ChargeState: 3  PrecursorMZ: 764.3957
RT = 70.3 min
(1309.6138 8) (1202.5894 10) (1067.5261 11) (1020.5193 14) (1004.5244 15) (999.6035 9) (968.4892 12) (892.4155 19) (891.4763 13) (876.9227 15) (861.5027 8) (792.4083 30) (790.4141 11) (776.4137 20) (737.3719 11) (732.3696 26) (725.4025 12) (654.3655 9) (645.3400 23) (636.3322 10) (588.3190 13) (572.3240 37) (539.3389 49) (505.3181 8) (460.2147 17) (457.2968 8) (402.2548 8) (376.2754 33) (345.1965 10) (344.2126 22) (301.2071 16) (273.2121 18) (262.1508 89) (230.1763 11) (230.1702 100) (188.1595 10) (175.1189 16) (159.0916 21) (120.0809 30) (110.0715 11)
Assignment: [TMT6plex]-ATGEGFVEFRNEADYK[TMT6plex]
How sure: firm
Modifications: a TMT 6/10/11-plex tag on the N-terminus and a TMT 6/10/11-plex tag on K16
Chemical formula: C97[13C]8H157N23[15N]2O32
Theoretical neutral mass: 2290.1636 Da
Precursor mass error: +0.7 ppm
Explained intensity: 50%
Cleavages seen: 12 of 15
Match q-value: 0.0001
Source protein: RNA-binding protein 12 (RBM12, Q9NTZ6)
Order not fixed by the main ion series: G3-E4, F9-R10, N11-E12
Assigned peaks:
  376.28 y1
  539.34 y2
  654.37 y3
  725.40 y4
  968.49 y6
  636.33 y8^2
  301.21 b1
  402.25 b2
  588.32 b4
  645.34 b5
  792.41 b6
  891.48 b7
  1020.52 b8
  876.92 b14^2
  273.21 a1
  120.08 imm(F)
  230.17 cleaved tag

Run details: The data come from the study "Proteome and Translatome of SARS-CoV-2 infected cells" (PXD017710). This sample is of Homo sapiens origin. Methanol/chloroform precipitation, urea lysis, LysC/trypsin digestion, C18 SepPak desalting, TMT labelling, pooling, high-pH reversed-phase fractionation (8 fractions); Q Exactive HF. Conditions of this sample: run type: fraction series; material: cells; fraction: 3. enzyme=trypsin. Instrument = Q Exactive HF; fragmentation = HCD.